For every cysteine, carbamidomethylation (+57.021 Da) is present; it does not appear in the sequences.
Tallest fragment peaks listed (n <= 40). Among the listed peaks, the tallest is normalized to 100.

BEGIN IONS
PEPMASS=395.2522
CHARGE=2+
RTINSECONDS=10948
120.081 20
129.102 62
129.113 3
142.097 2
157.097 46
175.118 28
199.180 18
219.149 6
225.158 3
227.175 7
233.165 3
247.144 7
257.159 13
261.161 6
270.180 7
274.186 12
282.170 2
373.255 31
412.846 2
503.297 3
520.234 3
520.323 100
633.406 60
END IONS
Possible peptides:
#1 VGLFVVR | confident, 99%
Formula: C38H64N10O8
Matched intensity: 92%
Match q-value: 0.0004
Order taken from the database: V1-G2
Annotation:
  175.12 y1
  274.19 y2
  373.26 y3
  520.32 y4
  633.41 y5
  157.10 b2
  270.18 b3
  257.16 y2-NH3
  503.30 y4-NH3
  129.10 a2
  219.15 internal-FV-CO
  233.17 internal-LF-CO
  247.14 internal-FV
  261.16 internal-LF
  120.08 immonium F
  129.11 immonium R

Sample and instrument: The digest was prepared with trypsin. Acquired on Q Exactive.